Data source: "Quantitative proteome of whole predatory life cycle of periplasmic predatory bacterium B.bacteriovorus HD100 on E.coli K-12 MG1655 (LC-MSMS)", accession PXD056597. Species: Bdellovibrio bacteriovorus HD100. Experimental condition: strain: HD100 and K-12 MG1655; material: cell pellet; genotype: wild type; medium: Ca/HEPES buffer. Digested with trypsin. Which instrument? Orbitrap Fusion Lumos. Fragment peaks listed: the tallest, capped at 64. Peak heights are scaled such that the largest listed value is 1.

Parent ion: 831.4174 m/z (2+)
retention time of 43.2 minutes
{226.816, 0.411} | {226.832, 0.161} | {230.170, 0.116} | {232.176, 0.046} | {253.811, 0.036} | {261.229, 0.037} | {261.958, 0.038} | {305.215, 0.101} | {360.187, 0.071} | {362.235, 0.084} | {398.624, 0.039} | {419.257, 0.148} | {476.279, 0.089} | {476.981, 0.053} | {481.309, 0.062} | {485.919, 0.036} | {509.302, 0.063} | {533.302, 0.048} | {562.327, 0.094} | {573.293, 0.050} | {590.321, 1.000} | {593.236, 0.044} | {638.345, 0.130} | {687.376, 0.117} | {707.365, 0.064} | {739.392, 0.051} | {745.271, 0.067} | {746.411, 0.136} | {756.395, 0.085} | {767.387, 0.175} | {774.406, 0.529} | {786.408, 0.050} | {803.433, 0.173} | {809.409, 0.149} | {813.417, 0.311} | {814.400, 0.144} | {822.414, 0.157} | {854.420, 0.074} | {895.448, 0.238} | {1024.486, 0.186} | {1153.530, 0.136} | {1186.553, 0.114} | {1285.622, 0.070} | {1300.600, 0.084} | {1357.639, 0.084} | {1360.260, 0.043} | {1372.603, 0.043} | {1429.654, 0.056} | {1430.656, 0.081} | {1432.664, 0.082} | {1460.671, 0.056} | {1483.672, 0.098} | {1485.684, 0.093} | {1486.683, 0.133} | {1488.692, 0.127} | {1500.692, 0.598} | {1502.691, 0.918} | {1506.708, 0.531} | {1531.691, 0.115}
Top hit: [TMTpro]-GFEESTSSGVTTR - confident, 99%
Chemical formula: C63[13C]7H113N17[15N]2O27 | Calculated mass: 1660.8229 Da | Precursor error: -1.6 ppm | Intensity explained: 22% | Protein's organism: Bdellovibrio bacteriovorus | Neutral mass: 1660.820 Da | Order taken from the database: T11-R13
Matched peaks:
intact tag: 305.215
y3-NH3: 360.187
b1: 362.235
y4: 476.279
a2: 481.309
b2: 509.302
y5: 533.302
b3: 638.345
y7: 707.365
a4: 739.392
b4: 767.387
prec-H2O++: 822.414
b5: 854.420
y9: 895.448
y10: 1024.486
y11: 1153.530
b9: 1186.553
b10: 1285.622
y12: 1300.600